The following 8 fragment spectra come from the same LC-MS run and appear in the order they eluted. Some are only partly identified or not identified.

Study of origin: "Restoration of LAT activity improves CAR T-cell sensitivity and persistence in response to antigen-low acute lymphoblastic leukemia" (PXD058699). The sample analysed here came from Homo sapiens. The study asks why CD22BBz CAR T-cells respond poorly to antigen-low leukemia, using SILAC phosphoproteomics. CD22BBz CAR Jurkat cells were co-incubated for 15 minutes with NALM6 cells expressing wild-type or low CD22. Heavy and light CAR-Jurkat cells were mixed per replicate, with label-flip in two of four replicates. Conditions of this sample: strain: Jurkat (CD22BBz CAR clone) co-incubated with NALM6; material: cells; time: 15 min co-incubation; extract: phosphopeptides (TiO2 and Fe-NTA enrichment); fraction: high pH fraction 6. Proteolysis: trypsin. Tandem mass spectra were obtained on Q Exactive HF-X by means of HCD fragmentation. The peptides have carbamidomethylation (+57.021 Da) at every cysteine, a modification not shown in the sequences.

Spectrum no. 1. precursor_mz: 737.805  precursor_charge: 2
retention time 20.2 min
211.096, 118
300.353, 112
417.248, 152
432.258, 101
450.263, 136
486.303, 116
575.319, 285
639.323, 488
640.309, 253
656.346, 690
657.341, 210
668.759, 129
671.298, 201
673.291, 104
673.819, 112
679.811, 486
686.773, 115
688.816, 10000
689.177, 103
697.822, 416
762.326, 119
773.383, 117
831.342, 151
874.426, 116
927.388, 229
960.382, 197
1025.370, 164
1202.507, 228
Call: GRCETSAS(+79.97)ELER
Posterior probability: 85%
Alternatives: GRCETS(+79.97)ASELER (prob. 10%)
The doubt is over which residue is modified.
Annotated peaks, taking the likeliest candidate: 417.248 [y3]; 762.326 [b7]; 773.383 [y7-H3PO4]; 874.426 [y8-H3PO4]; 831.342 [b8-H3PO4]; 960.382 [b9-H3PO4]; 1202.507 [b11-H3PO4]; 688.816 [precursor-H3PO4++]

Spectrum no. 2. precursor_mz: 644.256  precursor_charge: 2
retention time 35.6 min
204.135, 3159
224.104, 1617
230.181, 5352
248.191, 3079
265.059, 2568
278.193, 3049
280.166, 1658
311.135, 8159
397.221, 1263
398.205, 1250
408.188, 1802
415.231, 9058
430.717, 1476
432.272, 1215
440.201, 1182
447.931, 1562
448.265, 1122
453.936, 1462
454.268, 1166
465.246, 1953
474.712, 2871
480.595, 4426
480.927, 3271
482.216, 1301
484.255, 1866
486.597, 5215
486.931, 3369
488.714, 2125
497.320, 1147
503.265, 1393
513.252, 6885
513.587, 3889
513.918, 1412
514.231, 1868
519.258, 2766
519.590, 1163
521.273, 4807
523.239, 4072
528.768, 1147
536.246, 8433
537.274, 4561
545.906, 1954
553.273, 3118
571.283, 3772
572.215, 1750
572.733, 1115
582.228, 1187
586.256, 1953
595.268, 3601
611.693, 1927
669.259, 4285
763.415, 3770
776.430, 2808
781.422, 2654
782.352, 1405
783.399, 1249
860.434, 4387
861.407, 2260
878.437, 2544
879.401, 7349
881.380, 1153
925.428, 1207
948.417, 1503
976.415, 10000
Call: SGPS(+79.97)PLSS(+79.97)PNGK
Posterior probability: 98%
Annotated peaks: 204.135 [y2]; 415.231 [y4]; 582.228 [y5]; 669.259 [y6]; 782.352 [y7]; 879.401 [y8]; 440.201 [y8++]; 397.221 [y4-H2O]; 398.205 [y4-NH3]; 484.255 [y5-H3PO4]; 571.283 [y6-H3PO4]; 781.422 [y8-H3PO4]; 948.417 [y9-H3PO4]; 474.712 [y9-H3PO4++]; 523.239 [y10-H3PO4++]; 224.104 [b3-H2O]; 311.135 [b4-H3PO4]; 408.188 [b5-H3PO4]; 521.273 [b6-H3PO4]; 595.268 [precursor-H3PO4++]

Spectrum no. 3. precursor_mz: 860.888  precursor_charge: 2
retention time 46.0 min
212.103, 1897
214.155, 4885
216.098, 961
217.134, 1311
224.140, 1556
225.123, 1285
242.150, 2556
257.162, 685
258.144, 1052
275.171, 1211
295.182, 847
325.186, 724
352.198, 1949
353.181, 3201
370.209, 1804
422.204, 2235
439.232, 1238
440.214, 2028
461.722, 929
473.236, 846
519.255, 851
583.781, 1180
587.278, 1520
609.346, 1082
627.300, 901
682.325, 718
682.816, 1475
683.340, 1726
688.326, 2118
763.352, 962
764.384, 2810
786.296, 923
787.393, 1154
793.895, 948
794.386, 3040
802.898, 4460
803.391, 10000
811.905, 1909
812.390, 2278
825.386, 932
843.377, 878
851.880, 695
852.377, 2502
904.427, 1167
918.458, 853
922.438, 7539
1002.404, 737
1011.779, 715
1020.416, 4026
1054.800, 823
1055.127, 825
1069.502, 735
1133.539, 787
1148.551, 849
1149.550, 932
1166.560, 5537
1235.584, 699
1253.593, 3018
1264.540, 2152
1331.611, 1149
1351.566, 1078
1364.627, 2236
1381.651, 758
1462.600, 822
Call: QIQSPFPHTNS(+79.97)EQK
Posterior probability: 99%
Annotated peaks: 275.171 [y2]; 786.296 [y6]; 1020.416 [y8]; 1264.540 [y10]; 1351.566 [y11]; 242.150 [b2]; 370.209 [b3]; 257.162 [y2-H2O]; 258.144 [y2-NH3]; 473.236 [y4-H3PO4]; 587.278 [y5-H3PO4]; 688.326 [y6-H3PO4]; 825.386 [y7-H3PO4]; 922.438 [y8-H3PO4]; 1002.404 [y8-H2O]; 461.722 [y8-H3PO4++]; 1069.502 [y9-H3PO4]; 1166.560 [y10-H3PO4]; 583.781 [y10-H3PO4++]; 1253.593 [y11-H3PO4]; 627.300 [y11-H3PO4++]; 1381.651 [y12-H3PO4]; 1462.600 [y12-NH3]; 224.140 [b2-H2O]; 225.123 [b2-NH3]; 352.198 [b3-H2O]; 353.181 [b3-NH3]; 439.232 [b4-H2O]; 440.214 [b4-NH3]; 1133.539 [b10-NH3]; 214.155 [a2]; 811.905 [precursor-H3PO4++]; 851.880 [precursor-H2O++]; 852.377 [precursor-NH3++]; 216.098 [internal QS]

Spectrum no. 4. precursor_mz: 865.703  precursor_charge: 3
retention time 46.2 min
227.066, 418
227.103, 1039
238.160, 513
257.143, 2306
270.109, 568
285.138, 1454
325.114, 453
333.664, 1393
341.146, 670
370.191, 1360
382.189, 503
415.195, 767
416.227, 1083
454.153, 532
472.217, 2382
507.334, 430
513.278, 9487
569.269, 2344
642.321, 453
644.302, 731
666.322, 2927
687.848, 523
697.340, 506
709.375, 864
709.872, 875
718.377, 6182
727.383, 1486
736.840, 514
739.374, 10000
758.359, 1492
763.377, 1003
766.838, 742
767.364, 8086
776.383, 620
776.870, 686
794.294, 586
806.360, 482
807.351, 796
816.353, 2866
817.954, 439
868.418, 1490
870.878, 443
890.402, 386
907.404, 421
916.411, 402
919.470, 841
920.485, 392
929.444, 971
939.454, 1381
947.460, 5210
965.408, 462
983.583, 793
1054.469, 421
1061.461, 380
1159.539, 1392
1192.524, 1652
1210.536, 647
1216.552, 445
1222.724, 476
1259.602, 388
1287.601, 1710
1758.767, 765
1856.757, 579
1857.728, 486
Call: REEGPPPPSPDGASS(+79.97)DAEPEPPSGR
Posterior probability: 70%
Alternatives: REEGPPPPSPDGAS(+79.97)SDAEPEPPSGR (prob. 30%)
The doubt is over which residue is modified.
Annotated peaks, taking the likeliest candidate: 416.227 [y4]; 513.278 [y5]; 257.143 [y5++]; 642.321 [y6]; 739.374 [y7]; 370.191 [y7++]; 868.418 [y8]; 939.454 [y9]; 415.195 [b3]; 472.217 [b4]; 569.269 [b5]; 285.138 [b5++]; 666.322 [b6]; 333.664 [b6++]; 763.377 [b7]; 382.189 [b7++]; 947.460 [b9]; 1159.539 [b11]; 1216.552 [b12]; 1287.601 [b13]; 644.302 [b13++]; 1210.536 [y12-H3PO4]; 916.411 [y19-H3PO4++]; 929.444 [b9-H2O]; 1758.767 [b18-H3PO4]; 919.470 [a9]; 1259.602 [a13]; 227.103 [internal EP]; 270.109 [internal PDG]; 341.146 [internal PDGA]

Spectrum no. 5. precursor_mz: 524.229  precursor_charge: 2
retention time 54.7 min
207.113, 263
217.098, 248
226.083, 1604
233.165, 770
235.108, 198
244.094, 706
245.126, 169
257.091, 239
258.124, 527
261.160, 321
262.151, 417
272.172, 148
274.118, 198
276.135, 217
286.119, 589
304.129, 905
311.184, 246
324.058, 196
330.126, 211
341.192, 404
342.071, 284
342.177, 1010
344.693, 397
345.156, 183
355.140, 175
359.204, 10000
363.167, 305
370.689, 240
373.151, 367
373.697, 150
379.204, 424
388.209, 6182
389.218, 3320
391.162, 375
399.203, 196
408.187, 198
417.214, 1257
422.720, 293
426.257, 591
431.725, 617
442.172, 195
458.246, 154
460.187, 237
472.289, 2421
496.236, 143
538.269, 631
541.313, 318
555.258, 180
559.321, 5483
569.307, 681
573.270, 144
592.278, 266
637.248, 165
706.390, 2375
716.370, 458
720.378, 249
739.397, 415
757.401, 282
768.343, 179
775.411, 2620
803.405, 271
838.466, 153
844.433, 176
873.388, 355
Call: SSS(+79.97)FSLPSR
Posterior probability: 99%
Annotated peaks: 262.151 [y2]; 359.204 [y3]; 472.289 [y4]; 559.321 [y5]; 706.390 [y6]; 873.388 [y7]; 342.071 [b3]; 245.126 [y2-NH3]; 341.192 [y3-H2O]; 342.177 [y3-NH3]; 541.313 [y5-H2O]; 344.693 [y6-H2O++]; 775.411 [y7-H3PO4]; 388.209 [y7-H3PO4++]; 431.725 [y8-H3PO4++]; 244.094 [b3-H3PO4]; 324.058 [b3-H2O]; 391.162 [b4-H3PO4]; 207.113 [internal FS-CO]; 217.098 [internal FS-H2O]; 235.108 [internal FS]

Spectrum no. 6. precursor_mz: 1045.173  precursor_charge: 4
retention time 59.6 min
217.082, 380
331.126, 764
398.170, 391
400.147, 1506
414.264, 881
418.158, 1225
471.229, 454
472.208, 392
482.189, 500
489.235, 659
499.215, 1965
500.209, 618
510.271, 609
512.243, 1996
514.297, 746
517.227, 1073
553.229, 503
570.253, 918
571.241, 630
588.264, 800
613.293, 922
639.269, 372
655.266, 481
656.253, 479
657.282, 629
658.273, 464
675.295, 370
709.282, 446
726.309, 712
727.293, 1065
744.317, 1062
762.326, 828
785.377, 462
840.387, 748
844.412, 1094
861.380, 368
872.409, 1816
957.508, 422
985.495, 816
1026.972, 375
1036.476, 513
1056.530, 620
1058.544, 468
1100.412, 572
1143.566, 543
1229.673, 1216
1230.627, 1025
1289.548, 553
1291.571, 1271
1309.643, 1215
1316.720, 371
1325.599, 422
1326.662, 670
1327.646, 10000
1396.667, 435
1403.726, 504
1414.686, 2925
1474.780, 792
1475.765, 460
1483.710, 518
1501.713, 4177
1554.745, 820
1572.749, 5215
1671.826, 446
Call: QASEQENEDS(+79.97)MAEAPESNHPEDQETMETISQDPEHK
Posterior probability: 40%
Alternatives: QAS(+79.97)EQENEDSMAEAPESNHPEDQETMETISQDPEHK (prob. 5%); something unlisted (prob. 55%)
The doubt is over which residue is modified.
Annotated peaks, taking the likeliest candidate: 510.271 [y4]; 840.387 [y7]; 1289.548 [y22++]; 398.170 [b4-H2O]; 655.266 [b6-H2O]; 656.253 [b6-NH3]; 1100.412 [b10-H3PO4]

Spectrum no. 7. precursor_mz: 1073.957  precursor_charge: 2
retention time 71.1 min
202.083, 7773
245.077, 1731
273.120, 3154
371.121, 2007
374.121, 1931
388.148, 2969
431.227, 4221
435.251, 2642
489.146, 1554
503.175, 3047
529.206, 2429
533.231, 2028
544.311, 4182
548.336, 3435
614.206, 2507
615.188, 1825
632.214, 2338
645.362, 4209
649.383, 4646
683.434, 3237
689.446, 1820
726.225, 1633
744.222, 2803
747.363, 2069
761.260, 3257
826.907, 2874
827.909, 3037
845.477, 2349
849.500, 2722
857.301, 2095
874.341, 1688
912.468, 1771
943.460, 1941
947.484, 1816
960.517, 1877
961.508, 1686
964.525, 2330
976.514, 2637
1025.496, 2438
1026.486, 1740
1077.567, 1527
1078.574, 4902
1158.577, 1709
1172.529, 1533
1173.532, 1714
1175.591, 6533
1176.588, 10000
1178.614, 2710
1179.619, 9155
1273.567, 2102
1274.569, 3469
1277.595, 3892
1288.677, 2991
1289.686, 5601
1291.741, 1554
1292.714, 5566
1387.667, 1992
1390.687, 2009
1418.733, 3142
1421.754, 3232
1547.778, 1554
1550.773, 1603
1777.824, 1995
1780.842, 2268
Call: NSADDEELTNDSLTLSQS(+79.97)K
Posterior probability: 90%
Alternatives: NSADDEELTNDSLTLS(+79.97)QSK (prob. 10%)
The doubt is over which residue is modified.
Annotated peaks, taking the likeliest candidate: 529.206 [y4]; 943.460 [y8]; 1172.529 [y10]; 1273.567 [y11]; 202.083 [b2]; 273.120 [b3]; 388.148 [b4]; 503.175 [b5]; 632.214 [b6]; 761.260 [b7]; 874.341 [b8]; 431.227 [y4-H3PO4]; 544.311 [y5-H3PO4]; 645.362 [y6-H3PO4]; 845.477 [y8-H3PO4]; 960.517 [y9-H3PO4]; 1175.591 [y11-H3PO4]; 1288.677 [y12-H3PO4]; 371.121 [b4-NH3]; 614.206 [b6-H2O]; 615.188 [b6-NH3]; 744.222 [b7-NH3]; 374.121 [internal DEE]; 489.146 [internal DDEE]; 1173.532 [y10 13C]

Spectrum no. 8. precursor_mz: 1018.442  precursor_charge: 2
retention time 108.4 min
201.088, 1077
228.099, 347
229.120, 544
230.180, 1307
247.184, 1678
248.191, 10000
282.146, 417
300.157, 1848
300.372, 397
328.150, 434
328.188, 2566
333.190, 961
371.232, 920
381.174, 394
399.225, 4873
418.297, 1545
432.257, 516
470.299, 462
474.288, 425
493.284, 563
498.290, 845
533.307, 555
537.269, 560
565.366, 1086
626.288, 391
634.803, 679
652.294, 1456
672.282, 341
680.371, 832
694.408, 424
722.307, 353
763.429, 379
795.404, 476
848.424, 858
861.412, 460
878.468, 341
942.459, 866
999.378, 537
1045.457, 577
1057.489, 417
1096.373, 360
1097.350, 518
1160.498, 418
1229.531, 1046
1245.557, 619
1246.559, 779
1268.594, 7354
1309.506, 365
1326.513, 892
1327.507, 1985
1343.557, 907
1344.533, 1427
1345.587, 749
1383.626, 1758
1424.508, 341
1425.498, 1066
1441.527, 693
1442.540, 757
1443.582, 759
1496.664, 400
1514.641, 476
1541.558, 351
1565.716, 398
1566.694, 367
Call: VGDTS(+79.97)LDPNDFDFTVTGR
Posterior probability: 75%
Alternatives: VGDT(+79.97)SLDPNDFDFTVTGR (prob. 25%)
The doubt is over which residue is modified.
Annotated peaks, taking the likeliest candidate: 333.190 [y3]; 432.257 [y4]; 533.307 [y5]; 680.371 [y6]; 795.404 [y7]; 1057.489 [y9]; 1268.594 [y11]; 634.803 [y11++]; 1383.626 [y12]; 626.288 [y11-NH3++]; 1565.716 [y14-H3PO4]